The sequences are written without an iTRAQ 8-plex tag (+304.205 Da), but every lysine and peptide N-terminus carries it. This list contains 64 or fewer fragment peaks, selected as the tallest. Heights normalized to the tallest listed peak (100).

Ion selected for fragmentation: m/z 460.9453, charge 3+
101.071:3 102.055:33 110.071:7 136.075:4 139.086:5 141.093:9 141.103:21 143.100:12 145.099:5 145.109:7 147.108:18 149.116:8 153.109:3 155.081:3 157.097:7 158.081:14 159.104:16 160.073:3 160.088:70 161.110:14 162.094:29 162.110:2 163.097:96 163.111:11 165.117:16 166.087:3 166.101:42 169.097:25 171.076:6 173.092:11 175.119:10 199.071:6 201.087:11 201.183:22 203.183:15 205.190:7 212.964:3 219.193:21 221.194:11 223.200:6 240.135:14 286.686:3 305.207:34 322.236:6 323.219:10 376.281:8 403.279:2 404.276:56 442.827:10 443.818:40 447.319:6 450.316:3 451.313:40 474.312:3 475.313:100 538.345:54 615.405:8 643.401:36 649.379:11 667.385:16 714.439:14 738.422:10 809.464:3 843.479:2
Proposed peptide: VAPAAESK
Chance of being right: 90%
Lower-ranked matches: none in contention
Molecular formula: C47[13C]14H105N15[15N]2O18; Calculated monoisotopic mass: 1379.8234 Da; Mass error: -6.7 ppm; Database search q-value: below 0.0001; Source protein: Brain abundant membrane attached signal protein 1 (A0A3Q1H150); Organism: Acanthochromis polyacanthus; Observed mass: 1379.814 Da
Annotated peaks:
ion	m/z
y1	451.313
y2	538.345
y3	667.385
y4	738.422
y5	809.464
b1	404.276
b2	475.313
b4	643.401
b5	714.439
b6	843.479
y3-H2O	649.379
a1	376.281
a2	447.319
a4	615.405
immonium E	102.055
whole tag	305.207

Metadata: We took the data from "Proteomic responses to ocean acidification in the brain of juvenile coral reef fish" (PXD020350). This one is from Acanthochromis polyacanthus. Sample conditions: material: whole brain; time: juvenile, 5 weeks old; extract: protein, tryptic peptides, SCX fractionated; mixed channels: control and elevated CO2 (short-term, long-term, inter-generational) for sensitive and tolerant parental phenotypes. The proteins were cleaved with trypsin. The peptides were measured on Q Exactive HF.